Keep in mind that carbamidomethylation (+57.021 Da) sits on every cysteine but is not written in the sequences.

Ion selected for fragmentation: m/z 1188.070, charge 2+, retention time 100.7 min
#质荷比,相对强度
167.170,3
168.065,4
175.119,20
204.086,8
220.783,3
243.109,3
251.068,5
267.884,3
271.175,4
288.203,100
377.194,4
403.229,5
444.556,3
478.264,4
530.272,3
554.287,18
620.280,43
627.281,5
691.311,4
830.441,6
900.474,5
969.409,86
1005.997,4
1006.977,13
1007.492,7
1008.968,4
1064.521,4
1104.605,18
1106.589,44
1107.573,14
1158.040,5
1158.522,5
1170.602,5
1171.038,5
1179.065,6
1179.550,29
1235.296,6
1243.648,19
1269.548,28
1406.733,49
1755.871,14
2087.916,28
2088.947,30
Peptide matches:
#1 GYRQDAYDGKDYIALNEDLR | 90%
Mods: none; Theoretical neutral mass: 2374.1190 Da; Matched intensity: 70%; Bonds covered: 9 of 19; Taxon: Homo sapiens
Peak labels:
- y1+, 175.119
- y2+, 288.203
- y3+, 403.229
- y7+, 830.441
- y9+, 1106.589
- y12+, 1406.733
- y15+, 1755.871
- b3+, 377.194
- b5+, 620.280
- b6+, 691.311
- b8+, 969.409
- b11+, 1269.548
- b18+, 2087.916
- y2-NH3+, 271.175
- prec-H2O++, 1179.065
- prec-NH3++, 1179.550

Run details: Derived from Homo sapiens. Digestion: trypsin. The fragmentation method was HCD.